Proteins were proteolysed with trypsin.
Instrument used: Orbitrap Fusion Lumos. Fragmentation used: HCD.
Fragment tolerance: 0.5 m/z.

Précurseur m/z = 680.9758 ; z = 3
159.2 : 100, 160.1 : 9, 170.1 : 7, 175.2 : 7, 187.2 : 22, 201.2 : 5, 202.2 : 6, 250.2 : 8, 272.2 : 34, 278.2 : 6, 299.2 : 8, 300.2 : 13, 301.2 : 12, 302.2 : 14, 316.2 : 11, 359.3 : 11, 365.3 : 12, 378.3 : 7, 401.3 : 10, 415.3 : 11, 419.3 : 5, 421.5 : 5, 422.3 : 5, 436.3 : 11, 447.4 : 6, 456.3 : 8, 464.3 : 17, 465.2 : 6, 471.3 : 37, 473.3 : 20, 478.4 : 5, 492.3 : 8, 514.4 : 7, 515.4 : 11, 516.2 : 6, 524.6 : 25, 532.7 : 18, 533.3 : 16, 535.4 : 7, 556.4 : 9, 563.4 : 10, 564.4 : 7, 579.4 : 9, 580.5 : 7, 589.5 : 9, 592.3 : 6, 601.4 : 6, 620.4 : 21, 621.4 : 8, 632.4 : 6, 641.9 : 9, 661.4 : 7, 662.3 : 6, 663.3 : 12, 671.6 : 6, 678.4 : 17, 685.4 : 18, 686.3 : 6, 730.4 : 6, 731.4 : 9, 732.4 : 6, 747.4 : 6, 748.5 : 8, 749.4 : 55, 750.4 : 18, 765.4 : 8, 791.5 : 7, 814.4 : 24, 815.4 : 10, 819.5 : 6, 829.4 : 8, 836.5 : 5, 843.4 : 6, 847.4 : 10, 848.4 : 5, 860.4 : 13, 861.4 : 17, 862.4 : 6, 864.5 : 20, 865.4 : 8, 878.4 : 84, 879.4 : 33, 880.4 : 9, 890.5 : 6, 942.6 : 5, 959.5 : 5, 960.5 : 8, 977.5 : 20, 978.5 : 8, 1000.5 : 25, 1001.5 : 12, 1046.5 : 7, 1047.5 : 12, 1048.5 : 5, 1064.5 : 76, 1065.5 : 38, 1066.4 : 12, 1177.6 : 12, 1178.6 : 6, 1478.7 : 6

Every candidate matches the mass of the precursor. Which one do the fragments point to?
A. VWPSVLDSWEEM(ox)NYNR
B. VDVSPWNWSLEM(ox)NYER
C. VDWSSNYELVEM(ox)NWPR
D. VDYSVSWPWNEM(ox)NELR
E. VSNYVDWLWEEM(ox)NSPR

Select E (VSNYVDWLWEEM(ox)NSPR). Matched b and y fragment ions: 5 for A, 3 for B, 4 for C, 5 for D and 19 for E.

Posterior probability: 0.99
Marked peaks:
mz,ion
159.2,imm. W
175.2,y_1
187.2,b_2
272.2,y_2
359.3,y_3
436.3,a_4
447.4,b_4-NH3
456.3,y_4-NH3
464.3,b_4
465.2,b_4 isotope
473.3,y_4
532.7,y_8²⁺
563.4,b_5
589.5,y_9²⁺
620.4,y_5
621.4,y_5 isotope
661.4,b_6-NH3
678.4,b_6
749.4,y_6
750.4,y_6 isotope
847.4,b_7-NH3
848.4,b_7-NH3 isotope
860.4,y_7-H2O
861.4,y_7-NH3
862.4,y_7-NH3 isotope
864.5,b_7
865.4,b_7 isotope
878.4,y_7
879.4,y_7 isotope
960.5,b_8-NH3
977.5,b_8
978.5,b_8 isotope
1046.5,y_8-H2O
1047.5,y_8-NH3
1048.5,y_8-NH3 isotope
1064.5,y_8
1065.5,y_8 isotope
1177.6,y_9
1178.6,y_9 isotope
1478.7,y_11